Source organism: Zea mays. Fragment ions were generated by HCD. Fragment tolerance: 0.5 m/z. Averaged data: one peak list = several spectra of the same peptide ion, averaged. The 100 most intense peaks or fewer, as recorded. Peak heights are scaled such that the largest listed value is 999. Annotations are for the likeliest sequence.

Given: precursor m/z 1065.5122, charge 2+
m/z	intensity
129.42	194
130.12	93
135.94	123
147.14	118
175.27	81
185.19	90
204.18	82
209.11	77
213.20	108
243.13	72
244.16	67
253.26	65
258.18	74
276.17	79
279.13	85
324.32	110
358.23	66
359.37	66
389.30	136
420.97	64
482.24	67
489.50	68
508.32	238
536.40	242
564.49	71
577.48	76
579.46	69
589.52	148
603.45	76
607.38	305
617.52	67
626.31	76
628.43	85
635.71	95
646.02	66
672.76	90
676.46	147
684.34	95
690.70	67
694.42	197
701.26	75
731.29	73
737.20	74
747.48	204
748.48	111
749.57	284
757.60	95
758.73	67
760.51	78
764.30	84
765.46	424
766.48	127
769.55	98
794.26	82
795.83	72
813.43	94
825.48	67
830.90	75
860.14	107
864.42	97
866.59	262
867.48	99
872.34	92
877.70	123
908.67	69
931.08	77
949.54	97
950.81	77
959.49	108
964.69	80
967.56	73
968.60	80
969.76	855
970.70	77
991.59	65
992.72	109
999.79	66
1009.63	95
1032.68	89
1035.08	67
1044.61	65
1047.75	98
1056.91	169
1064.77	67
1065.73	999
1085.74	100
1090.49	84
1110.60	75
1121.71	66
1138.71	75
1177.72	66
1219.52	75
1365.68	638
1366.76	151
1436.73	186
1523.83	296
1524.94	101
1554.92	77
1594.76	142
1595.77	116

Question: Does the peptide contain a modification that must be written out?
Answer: Yes, report carbamidomethylation on C14.

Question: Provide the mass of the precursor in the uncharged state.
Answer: 2129.010 Da, which is the difference m/z − 1.00728 multiplied by 2.

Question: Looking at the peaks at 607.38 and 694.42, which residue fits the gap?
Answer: They sit 87.04 apart, and that matches serine (S) (residue mass 87.03).

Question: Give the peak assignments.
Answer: 130.12 (y1-NH3), 147.14 (y1), 185.19 (a2), 213.20 (b2), 258.18 (y2-H2O), 276.17 (y2), 389.30 (y3), 508.32 (a5), 536.40 (b5), 579.46 (a6), 589.52 (y5), 607.38 (b6), 676.46 (b7-H2O), 694.42 (b7), 747.48 (b8-H2O), 748.48 (b8-H2O M+1), 749.57 (y6), 765.46 (b8), 766.48 (b8 M+1), 866.59 (y15 2+), 959.49 (y17 2+), 991.59 (b10-H2O), 992.72 (b18 2+ or y8), 1009.63 (b10), 1110.60 (a11), 1121.71 (y9), 1138.71 (b11), 1365.68 (y11), 1366.76 (y11 M+1), 1436.73 (y12), 1523.83 (y13), 1524.94 (y13 M+1), 1594.76 (y14), 1595.77 (y14 M+1)

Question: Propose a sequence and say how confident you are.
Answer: VLADHASAPFEDQC(+57.02)SILEK, probability 0.99